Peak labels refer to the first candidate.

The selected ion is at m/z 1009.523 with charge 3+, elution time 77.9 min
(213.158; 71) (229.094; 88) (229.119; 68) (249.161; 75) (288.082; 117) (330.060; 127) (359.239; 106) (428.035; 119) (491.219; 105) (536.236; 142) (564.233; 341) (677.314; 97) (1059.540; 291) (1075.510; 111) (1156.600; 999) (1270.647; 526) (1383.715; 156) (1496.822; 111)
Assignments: {"213.16": "internal VL", "229.09": "internal NN", "229.12": "internal LD", "288.08": "b3", "359.24": "y3", "536.24": "a5", "564.23": "b5", "677.31": "b6", "1059.54": "y9", "1075.51": "b10", "1156.60": "y10", "1270.65": "y11", "1383.72": "y12", "1496.82": "y13"}
First choice: N[Deamidated]GDYLILDAVNNQVLINPSNEQIEALR (strong, 85%) / other (very weak, 15%)
Molecular formula: C131H212N36O46
Bond coverage: 10 of 26
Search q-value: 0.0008
Order taken from the database: N1-D3, Y4-L5, L7-V10, N11-V14, S19-E24, A25-R27

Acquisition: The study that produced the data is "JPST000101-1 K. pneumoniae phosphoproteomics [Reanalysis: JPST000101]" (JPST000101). Source species: Klebsiella pneumoniae. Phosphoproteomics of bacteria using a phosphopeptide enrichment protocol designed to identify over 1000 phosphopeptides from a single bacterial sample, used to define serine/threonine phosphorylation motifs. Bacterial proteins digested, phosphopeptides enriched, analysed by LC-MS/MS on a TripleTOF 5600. The sample: extract: phosphopeptide enrichment. Proteolytic enzyme: trypsin. The data come from TripleTOF 5600.